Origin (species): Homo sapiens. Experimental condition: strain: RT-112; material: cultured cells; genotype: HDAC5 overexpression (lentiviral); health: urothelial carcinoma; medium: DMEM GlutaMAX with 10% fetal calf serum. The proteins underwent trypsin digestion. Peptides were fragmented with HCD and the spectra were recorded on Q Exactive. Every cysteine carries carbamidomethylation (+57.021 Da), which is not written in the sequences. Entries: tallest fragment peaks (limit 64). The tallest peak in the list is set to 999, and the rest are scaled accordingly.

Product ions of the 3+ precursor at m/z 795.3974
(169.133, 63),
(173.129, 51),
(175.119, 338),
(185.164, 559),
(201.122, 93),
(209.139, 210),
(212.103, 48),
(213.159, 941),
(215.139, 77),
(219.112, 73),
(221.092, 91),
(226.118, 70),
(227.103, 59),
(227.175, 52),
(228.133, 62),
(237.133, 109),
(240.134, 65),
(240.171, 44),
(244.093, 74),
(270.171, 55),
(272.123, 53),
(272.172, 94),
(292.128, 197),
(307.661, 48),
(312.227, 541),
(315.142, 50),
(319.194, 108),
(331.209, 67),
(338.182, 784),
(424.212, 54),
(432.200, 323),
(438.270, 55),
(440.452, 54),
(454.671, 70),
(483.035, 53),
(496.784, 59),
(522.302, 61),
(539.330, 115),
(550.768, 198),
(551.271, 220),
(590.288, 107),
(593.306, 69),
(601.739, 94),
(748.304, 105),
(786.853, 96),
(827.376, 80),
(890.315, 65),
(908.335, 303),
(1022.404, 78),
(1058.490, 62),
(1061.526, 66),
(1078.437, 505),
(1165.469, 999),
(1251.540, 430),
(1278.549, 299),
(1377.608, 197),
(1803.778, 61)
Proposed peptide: ADAYFVKVIVLSGLCSNDCPR
Confidence: 90%
Alternatives: none
Elemental formula: C104H166N28O32S2; Precursor mass error: +1.6 ppm; Bonds covered: 9 of 20; Protein: T-cell immunomodulatory protein (ITFG1, Q8TB96); Taxon: Homo sapiens; Neutral mass: 2383.170 Da; Stretches of unproven order: A1-I9, G13-L14, S16-D18
Ions assigned: 175.12 = y1+, 272.17 = y2+, 312.23 = int(VIV), 432.20 = y3+, 454.67 = y7++, 748.30 = y6+, 890.32 = y7-H2O+, 908.34 = y7+, 1078.44 = y9+, 1165.47 = y10+, 1278.55 = y11+, 1377.61 = y12+